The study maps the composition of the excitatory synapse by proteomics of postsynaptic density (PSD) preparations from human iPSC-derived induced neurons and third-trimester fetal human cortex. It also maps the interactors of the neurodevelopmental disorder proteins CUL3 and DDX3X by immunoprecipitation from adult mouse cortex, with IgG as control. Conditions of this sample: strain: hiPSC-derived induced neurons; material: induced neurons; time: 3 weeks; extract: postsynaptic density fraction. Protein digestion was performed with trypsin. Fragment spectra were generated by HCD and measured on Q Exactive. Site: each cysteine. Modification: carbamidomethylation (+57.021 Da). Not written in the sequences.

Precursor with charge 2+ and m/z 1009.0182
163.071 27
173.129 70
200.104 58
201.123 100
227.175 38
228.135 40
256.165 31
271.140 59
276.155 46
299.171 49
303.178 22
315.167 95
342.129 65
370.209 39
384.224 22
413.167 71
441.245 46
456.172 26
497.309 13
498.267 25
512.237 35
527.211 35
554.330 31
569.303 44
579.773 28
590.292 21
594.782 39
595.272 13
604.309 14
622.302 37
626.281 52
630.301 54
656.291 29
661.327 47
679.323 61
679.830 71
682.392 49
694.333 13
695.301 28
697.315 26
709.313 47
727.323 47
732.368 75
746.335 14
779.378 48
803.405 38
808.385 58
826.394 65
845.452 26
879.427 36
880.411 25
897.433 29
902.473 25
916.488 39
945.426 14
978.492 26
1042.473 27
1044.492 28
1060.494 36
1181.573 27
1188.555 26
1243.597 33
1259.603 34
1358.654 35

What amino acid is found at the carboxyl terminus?
Glycine, written G.

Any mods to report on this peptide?
No, nothing to report.

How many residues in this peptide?
21 residues.

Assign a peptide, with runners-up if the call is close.
SINPDEAVAYGAAVQAAILSG
Assignment confidence: 99%
Not ruled out: none found

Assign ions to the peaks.
m/z 163.071: y2
m/z 276.155: y3
m/z 201.123: b2
m/z 315.167: b3
m/z 656.291: b6
m/z 727.323: b7
m/z 826.394: b8
m/z 897.433: b9
m/z 1060.494: b10
m/z 1188.555: b12
m/z 1259.603: b13
m/z 1358.654: b14
m/z 709.313: b7-H2O
m/z 808.385: b8-H2O
m/z 879.427: b9-H2O
m/z 880.411: b9-NH3
m/z 173.129: a2
m/z 200.104: int. GAA
m/z 256.165: int. AAI
m/z 271.140: int. QAA
m/z 299.171: int. AVQ
m/z 342.129: int. PDE
m/z 370.209: int. AAVQ
m/z 384.224: int. QAAI
m/z 413.167: int. PDEA
m/z 456.172: int. NPDE
m/z 512.237: int. PDEAV

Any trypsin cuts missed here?
Count: 0.